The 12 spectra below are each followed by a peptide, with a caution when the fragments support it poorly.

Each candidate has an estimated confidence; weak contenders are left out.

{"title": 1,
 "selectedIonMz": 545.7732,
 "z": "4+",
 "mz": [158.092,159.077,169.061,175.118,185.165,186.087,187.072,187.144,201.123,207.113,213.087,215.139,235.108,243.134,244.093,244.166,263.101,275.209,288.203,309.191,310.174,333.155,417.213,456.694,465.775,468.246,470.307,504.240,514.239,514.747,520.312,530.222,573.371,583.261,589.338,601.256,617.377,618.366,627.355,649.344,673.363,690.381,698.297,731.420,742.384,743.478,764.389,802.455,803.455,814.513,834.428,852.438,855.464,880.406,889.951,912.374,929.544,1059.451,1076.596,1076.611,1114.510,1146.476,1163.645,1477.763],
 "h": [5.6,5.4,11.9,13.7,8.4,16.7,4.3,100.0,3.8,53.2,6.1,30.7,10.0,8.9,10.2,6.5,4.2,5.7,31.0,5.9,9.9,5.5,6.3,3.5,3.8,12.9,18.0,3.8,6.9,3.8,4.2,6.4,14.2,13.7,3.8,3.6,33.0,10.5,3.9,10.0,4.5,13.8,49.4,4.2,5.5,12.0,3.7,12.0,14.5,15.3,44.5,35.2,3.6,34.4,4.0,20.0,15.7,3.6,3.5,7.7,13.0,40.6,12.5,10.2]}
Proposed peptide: GTNAEGAVDQ(deam)ASFDAGIANIKK with an M+2 precursor - weak; else GTN(deam)AEGAVDQASFDAGIANIKK with an M+2 precursor - very weak; else GTNAEGAVDQASFDAGIANIKK with an M+3 precursor - very weak
What each peak is, assuming the first: 275.209 y2, 573.371 y5, 743.478 y7, 814.513 y8, 929.544 y9, 1076.611 y10, 1163.645 y11, 159.077 b2, 530.222 b6, 601.256 b7, 673.363 y13-H2O++

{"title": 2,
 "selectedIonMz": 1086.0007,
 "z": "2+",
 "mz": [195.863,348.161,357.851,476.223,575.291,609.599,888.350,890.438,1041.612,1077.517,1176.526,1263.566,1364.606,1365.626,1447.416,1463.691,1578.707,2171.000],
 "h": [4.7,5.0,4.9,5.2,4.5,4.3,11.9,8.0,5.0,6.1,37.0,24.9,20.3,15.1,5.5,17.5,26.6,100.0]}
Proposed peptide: AGTYTVDVTSPSPEN(deam)C(cam)TSRK - moderate
What each peak is: 1176.526 y10, 1263.566 y11, 1364.606 y12, 1463.691 y13, 1578.707 y14, 476.223 b5-H2O, 575.291 b6-H2O, 890.438 b9-H2O, 2171.000 p

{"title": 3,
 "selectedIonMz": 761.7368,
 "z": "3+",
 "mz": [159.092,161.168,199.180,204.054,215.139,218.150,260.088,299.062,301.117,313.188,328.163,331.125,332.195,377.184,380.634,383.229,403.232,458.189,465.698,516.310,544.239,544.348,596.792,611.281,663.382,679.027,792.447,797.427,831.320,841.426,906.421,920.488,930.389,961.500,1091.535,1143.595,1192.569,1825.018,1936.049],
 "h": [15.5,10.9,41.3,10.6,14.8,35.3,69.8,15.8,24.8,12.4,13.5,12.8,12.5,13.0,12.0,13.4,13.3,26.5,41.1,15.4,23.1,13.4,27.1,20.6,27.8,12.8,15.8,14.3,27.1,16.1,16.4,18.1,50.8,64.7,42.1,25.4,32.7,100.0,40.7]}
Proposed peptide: SGDAQGALAQLKD(cam)AENLIVNAK - very weak; else SGDAQGALAQLKDAE(cam)NLIVNAK - very weak
What each peak is, assuming the first: 218.150 y2, 332.195 y3, 544.348 y5, 1143.595 y10, 792.447 y14++, 1825.018 y17, 260.088 b3, 331.125 b4, 1936.049 y18-NH3, 313.188 internal LAQ, 328.163 internal AQGA

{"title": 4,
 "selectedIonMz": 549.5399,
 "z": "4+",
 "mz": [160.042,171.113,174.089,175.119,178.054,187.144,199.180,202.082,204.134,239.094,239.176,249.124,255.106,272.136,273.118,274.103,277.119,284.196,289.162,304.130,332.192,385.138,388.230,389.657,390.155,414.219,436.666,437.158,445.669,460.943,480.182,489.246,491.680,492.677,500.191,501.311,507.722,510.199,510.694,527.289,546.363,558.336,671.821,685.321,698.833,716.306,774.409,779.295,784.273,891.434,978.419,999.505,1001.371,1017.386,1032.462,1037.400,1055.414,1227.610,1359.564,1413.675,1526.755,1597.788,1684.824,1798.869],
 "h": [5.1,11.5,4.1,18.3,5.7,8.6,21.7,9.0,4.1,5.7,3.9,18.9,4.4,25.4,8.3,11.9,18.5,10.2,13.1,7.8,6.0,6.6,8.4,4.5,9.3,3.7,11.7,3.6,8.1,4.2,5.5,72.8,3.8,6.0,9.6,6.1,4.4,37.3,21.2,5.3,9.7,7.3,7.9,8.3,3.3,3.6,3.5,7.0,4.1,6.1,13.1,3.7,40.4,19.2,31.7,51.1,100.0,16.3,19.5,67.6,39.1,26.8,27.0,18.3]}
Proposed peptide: unassigned

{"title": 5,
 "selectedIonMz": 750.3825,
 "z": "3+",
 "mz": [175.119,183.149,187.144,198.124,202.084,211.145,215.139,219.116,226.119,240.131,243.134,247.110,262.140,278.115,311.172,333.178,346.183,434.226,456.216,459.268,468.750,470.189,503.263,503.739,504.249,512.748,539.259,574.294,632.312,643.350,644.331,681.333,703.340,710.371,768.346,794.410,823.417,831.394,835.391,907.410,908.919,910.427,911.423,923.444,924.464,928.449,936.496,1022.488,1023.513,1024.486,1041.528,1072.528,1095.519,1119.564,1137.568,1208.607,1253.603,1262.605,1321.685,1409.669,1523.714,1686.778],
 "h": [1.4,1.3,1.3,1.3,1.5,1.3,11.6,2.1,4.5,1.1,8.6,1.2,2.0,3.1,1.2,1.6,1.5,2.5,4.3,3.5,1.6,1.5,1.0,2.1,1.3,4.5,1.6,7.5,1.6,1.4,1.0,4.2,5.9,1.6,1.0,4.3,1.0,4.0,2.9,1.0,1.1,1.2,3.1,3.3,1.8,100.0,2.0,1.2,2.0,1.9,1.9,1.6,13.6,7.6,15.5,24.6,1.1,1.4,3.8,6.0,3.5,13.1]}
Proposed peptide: unidentified

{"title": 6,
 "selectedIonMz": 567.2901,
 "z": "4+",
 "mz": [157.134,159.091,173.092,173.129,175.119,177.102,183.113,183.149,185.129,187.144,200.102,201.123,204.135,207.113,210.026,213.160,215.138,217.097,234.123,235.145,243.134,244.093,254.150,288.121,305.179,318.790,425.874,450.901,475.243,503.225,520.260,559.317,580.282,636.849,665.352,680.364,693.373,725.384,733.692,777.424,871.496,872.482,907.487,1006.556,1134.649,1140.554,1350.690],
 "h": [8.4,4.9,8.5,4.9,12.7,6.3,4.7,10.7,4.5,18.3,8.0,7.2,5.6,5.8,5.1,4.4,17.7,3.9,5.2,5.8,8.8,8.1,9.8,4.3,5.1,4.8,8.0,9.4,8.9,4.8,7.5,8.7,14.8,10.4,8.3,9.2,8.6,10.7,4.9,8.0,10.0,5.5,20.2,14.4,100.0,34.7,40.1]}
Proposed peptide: ATVAQIATC(cam)PITGE(cam)AHLYHR - very weak
What each peak is: 175.119 y1, 475.243 y3, 725.384 y5, 520.260 y8++, 1140.554 y9, 1350.690 y11, 450.901 y11+++, 173.092 b2, 254.150 b3-H2O

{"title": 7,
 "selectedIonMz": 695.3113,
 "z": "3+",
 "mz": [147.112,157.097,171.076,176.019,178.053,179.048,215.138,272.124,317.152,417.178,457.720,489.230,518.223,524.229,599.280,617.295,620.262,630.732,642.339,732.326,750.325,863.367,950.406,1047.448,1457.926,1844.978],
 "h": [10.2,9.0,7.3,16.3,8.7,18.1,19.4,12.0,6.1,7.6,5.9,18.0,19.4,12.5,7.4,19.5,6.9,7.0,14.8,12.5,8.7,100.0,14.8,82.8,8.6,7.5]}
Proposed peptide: (ac)-AGTYTVDVTSPSPENC(cam)TSR - weak
What each peak is: 863.367 y7, 950.406 y8, 1047.448 y9, 524.229 y9++, 171.076 b2, 272.124 b3, 750.325 b7, 417.178 b4-H2O, 518.223 b5-H2O, 617.295 b6-H2O, 732.326 b7-H2O

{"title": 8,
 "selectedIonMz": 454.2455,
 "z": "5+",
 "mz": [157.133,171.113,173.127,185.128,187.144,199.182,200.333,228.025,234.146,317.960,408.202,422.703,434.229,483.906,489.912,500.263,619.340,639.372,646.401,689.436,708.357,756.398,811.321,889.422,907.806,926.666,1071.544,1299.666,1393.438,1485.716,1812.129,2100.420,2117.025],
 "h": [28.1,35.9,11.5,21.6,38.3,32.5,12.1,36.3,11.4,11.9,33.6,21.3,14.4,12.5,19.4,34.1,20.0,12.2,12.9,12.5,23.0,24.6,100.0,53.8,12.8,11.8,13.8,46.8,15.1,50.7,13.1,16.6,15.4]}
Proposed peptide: GLLINSAIADTQAN(deam)KHSEGAKK - moderate; else GLLIN(deam)SAIADTQANKHSEGAKK - very weak; else GLLINSAIADTQ(deam)ANKHSEGAKK - very weak
What each peak is, assuming the first: 619.340 y6, 756.398 y7, 500.263 y9++, 1299.666 y12, 1485.716 y14, 171.113 b2

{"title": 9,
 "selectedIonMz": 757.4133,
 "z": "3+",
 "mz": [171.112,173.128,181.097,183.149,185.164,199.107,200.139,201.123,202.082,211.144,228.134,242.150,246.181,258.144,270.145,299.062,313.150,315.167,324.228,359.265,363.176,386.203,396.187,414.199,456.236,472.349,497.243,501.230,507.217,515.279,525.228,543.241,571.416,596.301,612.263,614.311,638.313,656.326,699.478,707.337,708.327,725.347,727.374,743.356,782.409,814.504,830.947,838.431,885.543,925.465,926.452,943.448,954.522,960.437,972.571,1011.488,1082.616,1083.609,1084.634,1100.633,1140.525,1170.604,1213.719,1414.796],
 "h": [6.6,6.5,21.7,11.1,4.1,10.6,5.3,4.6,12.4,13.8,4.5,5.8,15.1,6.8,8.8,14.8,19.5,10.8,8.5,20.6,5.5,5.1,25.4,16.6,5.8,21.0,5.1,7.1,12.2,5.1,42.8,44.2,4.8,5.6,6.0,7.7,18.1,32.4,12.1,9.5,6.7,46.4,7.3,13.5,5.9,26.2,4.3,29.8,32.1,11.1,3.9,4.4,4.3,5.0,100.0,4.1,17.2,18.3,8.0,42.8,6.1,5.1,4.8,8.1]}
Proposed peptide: (ac)-VGNTELSISNLQSADQVLLVK - strong
What each peak is: 246.181 y2, 359.265 y3, 472.349 y4, 571.416 y5, 699.478 y6, 814.504 y7, 885.543 y8, 972.571 y9, 1100.633 y10, 1213.719 y11, 1414.796 y13, 199.107 b2, 313.150 b3, 414.199 b4, 543.241 b5, 656.326 b6, 743.356 b7, 1170.604 b11, 1082.616 y10-H2O, 1083.609 y10-NH3, 181.097 b2-H2O, 396.187 b4-H2O, 525.228 b5-H2O, 638.313 b6-H2O, 725.347 b7-H2O, 838.431 b8-H2O, 925.465 b9-H2O, 926.452 b9-NH3, 171.112 a2, 386.203 a4, 173.128 internal LS-CO, 200.139 internal NL-CO, 201.123 internal LS, 202.082 internal SN, 228.134 internal NL, 242.150 internal LQ, 315.167 internal ISN

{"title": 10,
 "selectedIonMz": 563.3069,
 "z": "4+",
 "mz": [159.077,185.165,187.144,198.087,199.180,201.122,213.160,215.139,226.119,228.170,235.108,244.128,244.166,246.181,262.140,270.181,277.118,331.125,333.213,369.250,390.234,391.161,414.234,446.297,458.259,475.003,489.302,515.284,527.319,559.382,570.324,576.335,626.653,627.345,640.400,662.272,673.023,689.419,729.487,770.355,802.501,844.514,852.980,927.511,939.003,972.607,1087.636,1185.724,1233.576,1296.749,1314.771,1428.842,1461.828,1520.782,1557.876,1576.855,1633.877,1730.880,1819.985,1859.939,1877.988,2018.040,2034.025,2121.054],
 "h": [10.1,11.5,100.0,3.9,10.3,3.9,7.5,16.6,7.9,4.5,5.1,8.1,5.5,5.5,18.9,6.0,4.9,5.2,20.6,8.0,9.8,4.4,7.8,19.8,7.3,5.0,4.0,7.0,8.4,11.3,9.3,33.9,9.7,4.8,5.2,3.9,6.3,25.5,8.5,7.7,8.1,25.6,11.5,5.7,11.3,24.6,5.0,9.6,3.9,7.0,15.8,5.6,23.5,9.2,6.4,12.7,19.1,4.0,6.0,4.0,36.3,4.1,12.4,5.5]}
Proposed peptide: TLGTGDFENVKDGLLISVKDK with an M+1 precursor - very strong
What each peak is: 262.140 y2, 390.234 y3, 489.302 y4, 576.335 y5, 689.419 y6, 802.501 y7, 972.607 y9, 1087.636 y10, 1428.842 y13, 1557.876 y14, 852.980 y15++, 1819.985 y16, 939.003 y17++, 215.139 b2, 244.128 y2-H2O, 2018.040 y19-NH3, 187.144 a2, 244.166 a3, 159.077 internal GT, 201.122 internal IS, 228.170 internal VK, 277.118 internal FE, 331.125 internal GTGD, 391.161 internal FEN, 414.234 internal KDGL

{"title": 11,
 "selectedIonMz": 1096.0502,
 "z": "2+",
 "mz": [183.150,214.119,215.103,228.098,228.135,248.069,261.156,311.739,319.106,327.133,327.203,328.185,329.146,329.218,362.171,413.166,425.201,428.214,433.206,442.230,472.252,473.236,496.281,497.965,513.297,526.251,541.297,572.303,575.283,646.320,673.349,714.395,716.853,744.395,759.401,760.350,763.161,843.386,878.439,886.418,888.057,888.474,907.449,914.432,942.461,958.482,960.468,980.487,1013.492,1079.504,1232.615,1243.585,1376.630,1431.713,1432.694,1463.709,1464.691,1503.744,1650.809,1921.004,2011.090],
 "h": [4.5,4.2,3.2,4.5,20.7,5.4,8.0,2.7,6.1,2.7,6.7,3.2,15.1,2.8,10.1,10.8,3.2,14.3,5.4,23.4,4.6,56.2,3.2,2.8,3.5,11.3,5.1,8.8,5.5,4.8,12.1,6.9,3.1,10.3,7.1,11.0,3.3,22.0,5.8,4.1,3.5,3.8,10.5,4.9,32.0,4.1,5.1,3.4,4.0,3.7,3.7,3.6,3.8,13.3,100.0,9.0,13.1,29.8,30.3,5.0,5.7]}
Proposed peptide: INVDVFAPGEEIYATVPN(deam)NK - strong
What each peak is: 261.156 y2, 473.236 y4, 572.303 y5, 673.349 y6, 744.395 y7, 907.449 y8, 575.283 y10++, 1432.694 y13, 716.853 y13++, 1503.744 y14, 1650.809 y15, 228.135 b2, 327.203 b3, 442.230 b4, 541.297 b5, 759.401 b7, 425.201 b4-NH3, 214.119 internal NV, 215.103 internal VD, 329.146 internal NVD, 362.171 internal DVF, 413.166 internal PGEE, 428.214 internal NVDV, 433.206 internal DVFA, 526.251 internal PGEEI

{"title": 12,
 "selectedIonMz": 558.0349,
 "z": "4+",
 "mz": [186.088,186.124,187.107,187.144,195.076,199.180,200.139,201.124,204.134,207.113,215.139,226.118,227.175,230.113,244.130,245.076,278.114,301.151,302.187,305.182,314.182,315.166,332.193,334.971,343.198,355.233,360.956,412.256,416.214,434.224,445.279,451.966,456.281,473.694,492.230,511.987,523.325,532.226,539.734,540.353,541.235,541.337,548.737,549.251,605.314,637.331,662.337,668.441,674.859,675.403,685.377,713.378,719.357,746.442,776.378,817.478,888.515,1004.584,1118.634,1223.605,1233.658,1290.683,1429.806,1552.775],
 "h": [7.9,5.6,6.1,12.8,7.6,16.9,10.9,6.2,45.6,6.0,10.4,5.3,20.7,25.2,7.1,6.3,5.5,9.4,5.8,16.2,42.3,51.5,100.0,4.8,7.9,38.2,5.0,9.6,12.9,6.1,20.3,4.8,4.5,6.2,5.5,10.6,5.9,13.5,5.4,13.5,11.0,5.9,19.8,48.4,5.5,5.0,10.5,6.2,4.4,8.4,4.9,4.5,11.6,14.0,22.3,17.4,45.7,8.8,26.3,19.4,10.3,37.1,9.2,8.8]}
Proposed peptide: unknown

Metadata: organism=Flavobacterium johnsoniae. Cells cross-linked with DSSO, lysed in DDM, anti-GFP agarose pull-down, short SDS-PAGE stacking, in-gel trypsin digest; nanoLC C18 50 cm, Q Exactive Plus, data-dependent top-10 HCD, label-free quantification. Protein cleavage by trypsin. These spectra were measured on Q Exactive Plus. Peaks come from MaxQuant's processed lists, in which most multiply charged fragments are given as 1+.